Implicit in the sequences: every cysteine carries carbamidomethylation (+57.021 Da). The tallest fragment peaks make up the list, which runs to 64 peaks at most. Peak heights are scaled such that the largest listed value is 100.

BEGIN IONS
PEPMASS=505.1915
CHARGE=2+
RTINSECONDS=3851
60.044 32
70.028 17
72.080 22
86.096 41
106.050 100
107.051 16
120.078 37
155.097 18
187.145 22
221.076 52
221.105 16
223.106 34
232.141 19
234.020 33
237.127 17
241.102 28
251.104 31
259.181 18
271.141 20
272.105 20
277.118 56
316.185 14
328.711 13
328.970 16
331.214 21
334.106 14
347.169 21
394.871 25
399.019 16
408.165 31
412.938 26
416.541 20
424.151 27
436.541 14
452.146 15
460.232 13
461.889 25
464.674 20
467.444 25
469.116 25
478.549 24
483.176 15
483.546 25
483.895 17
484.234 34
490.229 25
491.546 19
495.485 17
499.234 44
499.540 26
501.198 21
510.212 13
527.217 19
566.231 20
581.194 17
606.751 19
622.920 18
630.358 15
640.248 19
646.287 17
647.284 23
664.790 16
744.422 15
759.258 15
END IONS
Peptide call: SYFEMMDS
Probability correct: 90%
PTMs: none
Chemical formula: C43H60N8O16S2
Mass error: +11.5 ppm
Backbone bonds with an ion: 4 of 7
Species: Haloferax mediterranei
Precursor neutral mass: 1008.368 Da
Termini: one end was not made by the enzyme
Residues the ladder does not order: S1-Y2, F3-E4
Identified fragments: a1 at 60.044 | y1 at 106.050 | y1 M+1 at 107.051 | imm F at 120.078 | y2 at 221.076 | a2 at 223.106 | b2 at 251.104 | y3-18 at 334.106 | b4 at 527.217 | b5-18 at 640.248 | y6 at 759.258

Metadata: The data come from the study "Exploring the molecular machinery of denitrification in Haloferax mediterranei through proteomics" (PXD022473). Organism(s): Haloferax mediterranei ATCC 33500. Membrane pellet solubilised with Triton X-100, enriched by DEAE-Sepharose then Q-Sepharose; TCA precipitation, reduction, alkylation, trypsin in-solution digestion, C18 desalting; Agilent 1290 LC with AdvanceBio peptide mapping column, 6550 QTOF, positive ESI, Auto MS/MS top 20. Recorded for this sample: strain: R-4 (ATCC 33500); material: membrane fraction (detergent micelles); genotype: wild type; treatment: anaerobic with 50 mM nitrate (denitrifying); time: 6 days anaerobic incubation; medium: 20% salt water with 0.5% yeast extract; extract: Triton X-100 solubilised membrane proteins; method: reversed-phase peptide LC, positive ESI QTOF, Auto MS/MS. Proteins were cut into peptides with trypsin. Fragmentation mode: CID.